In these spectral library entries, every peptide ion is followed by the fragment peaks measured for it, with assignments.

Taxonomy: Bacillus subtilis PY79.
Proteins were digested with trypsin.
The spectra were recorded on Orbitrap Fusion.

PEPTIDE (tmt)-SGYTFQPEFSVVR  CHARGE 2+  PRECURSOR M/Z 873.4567
116.071	18	?
120.081	92	imm(F)
136.076	22	imm(Y)
142.098	17	?
158.093	31	y1-NH3
175.119	176	y1
176.160	54	?
188.160	60	?
199.108	36	int PE-CO
227.103	117	int PE
230.171	264	intact tag
248.182	27	?
257.162	52	y2-NH3
259.269	999	?
274.188	27	y2
276.135	26	int FQ
289.208	57	a1
316.167	28	?
317.203	84	b1
338.136	30	?
346.230	22	a2
373.257	19	y3
374.172	70	int PEF
374.225	96	b2
376.277	28	?
443.194	77	?
460.289	30	y4
461.205	57	int PEFS
509.294	132	a3
532.278	23	?
537.289	136	b3
542.263	41	?
554.226	17	?
560.273	24	int PEFSV
594.310	33	?
607.358	143	y5
610.341	53	a4
620.326	63	b4-H2O
638.337	240	b4
659.342	18	int PEFSVV
757.411	103	a5
767.395	56	b5-H2O
785.405	190	b5
802.431	102	?
816.429	34	y7-NH3
833.454	190	y7
885.469	110	a6
913.464	385	b6
944.488	30	y8-NH3
961.512	50	y8
1108.580	87	y9
1111.563	22	a8
1139.558	69	b8
1209.627	81	y10
1355.652	20	b10-H2O
1372.690	20	y11
1373.667	24	b10
1429.713	72	y12
1516.743	65	?
1543.764	30	?
1569.771	21	?
1570.762	77	?
1587.776	352	?
1727.900	37	?
Conf.: 0.99

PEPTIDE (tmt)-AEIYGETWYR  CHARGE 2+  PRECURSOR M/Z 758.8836
102.055	24	imm(E)
110.071	50	?
120.081	27	?
136.076	162	imm(Y)
173.092	27	?
175.119	115	y1
176.160	57	?
187.072	26	?
188.160	44	?
213.088	23	?
230.171	345	intact tag
248.182	42	?
259.267	999	?
270.109	22	?
273.214	49	a1
301.209	63	b1
315.178	32	?
315.260	22	?
317.176	98	?
321.157	53	y2-NH3
376.278	107	?
402.256	43	a2
430.252	144	b2
433.299	46	?
472.301	30	?
515.344	42	a3
543.338	98	b3
551.307	26	?
560.291	50	?
581.288	23	?
625.313	56	y4
649.376	28	?
659.360	45	?
680.347	57	?
684.322	87	?
706.403	70	b4
731.393	27	?
749.372	47	?
763.424	48	b5
767.383	110	?
811.380	31	y6
814.458	27	?
824.376	63	?
831.355	40	?
859.517	25	?
864.473	56	a6
888.377	58	?
892.467	142	b6
902.451	72	?
912.437	47	?
930.447	108	?
960.463	27	?
973.464	32	?
974.444	62	y7
975.504	43	b7-H2O
993.516	74	b7
1043.522	38	?
1087.531	70	y8
1216.574	53	y9
1287.616	34	?
1312.626	23	?
1341.624	49	?
1358.646	394	?
1473.926	33	?
Conf.: 0.99

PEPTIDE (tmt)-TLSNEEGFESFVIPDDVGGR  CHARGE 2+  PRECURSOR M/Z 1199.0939
112.087	31	imm(R-NH3)
115.087	30	?
120.081	113	imm(F)
158.093	76	y1-NH3
175.119	116	y1
176.160	106	?
178.231	85	?
188.160	79	?
213.088	31	int PD
230.171	346	intact tag
232.141	25	y2
259.267	999	?
272.136	118	y3-NH3
277.119	24	int FE
287.193	72	?
289.163	79	y3
303.224	137	a1
313.208	40	?
328.115	186	int PDD
331.219	365	b1
371.205	73	y4-NH3
381.180	26	?
388.232	857	y4
399.189	72	?
416.309	86	a2
426.292	32	b2-H2O
427.184	51	int PDDV
429.221	40	?
444.303	214	b2
486.232	50	y5-NH3
503.259	492	y5
503.340	57	a3
531.336	159	b3
601.261	25	y6-NH3
617.383	55	a4
618.287	35	y6
627.368	40	b4-H2O
645.379	160	b4
646.366	37	?
655.307	42	?
698.312	83	y7-NH3
715.339	473	y7
746.426	152	a5
774.422	207	b5
828.423	136	y8
875.469	63	a6
903.464	219	b6
927.492	56	y9
960.485	242	b7
1074.559	46	y10
1079.558	93	a8
1107.553	129	b8
1161.590	159	y11
1190.094	26	prec-H2O++
1208.598	32	a9
1236.595	141	b9
1290.635	37	y12
1305.616	92	b10-H2O
1323.628	94	b10
1442.700	50	a11
1452.686	66	b11-H2O
1470.698	57	b11
1494.720	81	y14
1569.758	39	b12
Conf.: 0.99

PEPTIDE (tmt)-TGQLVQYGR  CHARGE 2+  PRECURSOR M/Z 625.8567
101.071	30	imm(Q)
112.087	23	imm(R-NH3)
116.071	20	?
136.076	84	imm(Y)
158.093	65	y1-NH3
172.108	16	?
175.119	120	y1
176.160	59	?
186.088	29	?
188.160	42	?
215.115	44	y2-NH3
228.135	21	?
230.171	208	intact tag
232.141	29	y2
247.108	16	?
248.182	54	?
259.264	999	?
262.152	23	?
264.135	21	?
287.193	21	?
299.172	33	int GQL
303.224	46	a1
323.136	17	?
331.219	41	b1
378.178	55	y3-NH3
388.240	40	b2
391.196	16	int VQY
395.205	42	y3
398.241	17	int GQLV
405.268	20	?
436.220	15	?
445.220	14	?
488.226	17	?
488.305	62	a3
506.237	29	y4-NH3
516.300	297	b3
523.264	46	y4
601.389	97	a4
611.371	29	b4-H2O
622.332	42	y5
629.384	342	b4
700.457	46	a5
728.453	210	b5
735.417	42	y6
745.478	20	?
787.545	17	?
828.516	33	a6
856.512	109	b6
863.476	22	y7
920.496	158	y8
997.684	16	?
1013.517	24	?
1019.573	15	b7
1021.544	116	?
1044.552	15	?
1048.552	52	?
1057.546	41	?
1074.569	18	?
1075.556	153	?
1092.576	866	?
1206.682	46	?
1232.681	46	?
1250.708	780	prec
1673.963	41	?
Conf.: 0.99